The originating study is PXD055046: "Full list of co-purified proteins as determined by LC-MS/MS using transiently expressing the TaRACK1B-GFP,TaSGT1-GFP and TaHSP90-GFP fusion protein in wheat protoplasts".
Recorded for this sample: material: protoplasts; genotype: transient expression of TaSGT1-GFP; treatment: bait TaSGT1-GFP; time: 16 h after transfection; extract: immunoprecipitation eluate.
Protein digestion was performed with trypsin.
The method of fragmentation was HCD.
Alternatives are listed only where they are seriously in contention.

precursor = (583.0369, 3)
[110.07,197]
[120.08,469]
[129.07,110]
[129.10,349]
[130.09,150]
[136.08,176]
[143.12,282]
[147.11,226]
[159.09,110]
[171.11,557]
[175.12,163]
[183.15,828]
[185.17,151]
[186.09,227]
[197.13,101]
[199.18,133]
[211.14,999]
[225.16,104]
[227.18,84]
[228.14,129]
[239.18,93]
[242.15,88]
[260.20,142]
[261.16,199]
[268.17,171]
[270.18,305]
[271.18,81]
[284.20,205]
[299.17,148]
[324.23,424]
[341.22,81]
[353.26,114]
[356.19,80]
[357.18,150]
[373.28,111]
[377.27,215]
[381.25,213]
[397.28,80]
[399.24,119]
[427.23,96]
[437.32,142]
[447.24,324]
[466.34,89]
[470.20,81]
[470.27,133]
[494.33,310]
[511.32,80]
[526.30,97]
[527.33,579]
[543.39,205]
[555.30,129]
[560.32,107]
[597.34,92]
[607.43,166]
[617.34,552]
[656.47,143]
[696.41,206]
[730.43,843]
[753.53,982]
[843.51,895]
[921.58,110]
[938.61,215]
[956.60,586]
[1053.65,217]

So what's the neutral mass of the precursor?
1746.089 Da [(m/z − 1.00728) × 3].

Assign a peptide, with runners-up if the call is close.
VAVLGAAGGIGQPLGLLIK
Probability correct: 90%

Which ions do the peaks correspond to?
y(1)-H2O: 129.10
y(1)-NH3: 130.09
a(2): 143.12
y(1): 147.11
b(2): 171.11
internal AGG: 186.09
internal GGI: 228.14
internal LGA: 242.15
y(2): 260.20
internal PLG: 268.17
b(3): 270.18
internal AVL: 284.20
internal IGQ: 299.17
internal AVLG: 341.22
internal GIGQ: 356.19
y(3): 373.28
y(7)^2: 377.27
internal PLGL: 381.25
internal LGLL: 397.28
internal PLGLL: 494.33
b(6): 511.32
y(5): 543.39
y(6): 656.47
b(9): 696.41
y(7): 753.53
y(9)-NH3: 921.58
y(9): 938.61
Probably mixed in: IPLILGIWGGK/2 at m/z 583.87, with b(2) 211.14, y(3) 261.16, b(3) 324.23, b(4) 437.32, y(4) 447.24, y(5) 560.32, y(6) 617.34, y(7) 730.43, y(8) 843.51, y(9) 956.60, y(10) 1053.65